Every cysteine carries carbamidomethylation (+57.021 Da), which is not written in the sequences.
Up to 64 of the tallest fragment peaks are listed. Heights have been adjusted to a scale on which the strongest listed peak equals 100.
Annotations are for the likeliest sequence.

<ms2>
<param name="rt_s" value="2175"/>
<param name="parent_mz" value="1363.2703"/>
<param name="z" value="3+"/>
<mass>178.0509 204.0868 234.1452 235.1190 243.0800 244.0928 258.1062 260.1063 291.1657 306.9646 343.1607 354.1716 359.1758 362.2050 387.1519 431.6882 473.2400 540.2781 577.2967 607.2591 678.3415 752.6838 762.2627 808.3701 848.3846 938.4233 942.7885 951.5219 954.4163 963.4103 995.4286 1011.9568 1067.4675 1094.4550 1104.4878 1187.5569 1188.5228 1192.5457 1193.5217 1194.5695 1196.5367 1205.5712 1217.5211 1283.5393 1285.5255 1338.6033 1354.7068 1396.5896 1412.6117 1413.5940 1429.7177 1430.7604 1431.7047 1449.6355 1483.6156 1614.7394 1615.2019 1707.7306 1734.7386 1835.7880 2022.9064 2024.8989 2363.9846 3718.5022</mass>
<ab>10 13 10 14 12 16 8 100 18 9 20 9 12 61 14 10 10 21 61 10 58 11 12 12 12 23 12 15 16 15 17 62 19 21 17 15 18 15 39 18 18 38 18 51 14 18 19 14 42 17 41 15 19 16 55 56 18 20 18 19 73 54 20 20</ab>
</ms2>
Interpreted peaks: 234.1452: y2; 291.1657: y3; 362.2050: y4; 577.2967: y6; 678.3415: y7; 938.4233: y9; 1067.4675: y10; 1283.5393: y12; 1483.6156: y14; 963.4103: y18²⁺; 2022.9064: y19; 1011.9568: y19²⁺; 260.1063: b2; 359.1758: b3; 1094.4550: b9; 1193.5217: b10; 1707.7306: b14; 1835.7880: b15; 473.2400: y5-NH3; 954.4163: y18-H2O²⁺; 1734.7386: y31-NH3²⁺; 243.0800: b2-NH3; 235.1190: int(PH); 244.0928: int(DQ); 258.1062: int(QE); 343.1607: int(QVD); 387.1519: int(QEE); 540.2781: int(PAENK)
Proposed peptide: MQVDQEEPHVEEQQQQTPAENKAESEEMETSQAGSK picked at isotope +1 (confidence 0.75) / MQVDQEEPHVEEQQQQ[Deamidated]TPAENKAESEEMETSQAGSK (confidence 0.10)
Deamidation and a 13C precursor both add about 1 Da.

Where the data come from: Taxon: Homo sapiens. Sample details: extract: multiplexed inhibitor bead enrichment, on-bead trypsin digestion; method: Q Exactive LC-MS/MS. Peptides were produced with trypsin as the protease. Acquired with HCD fragmentation.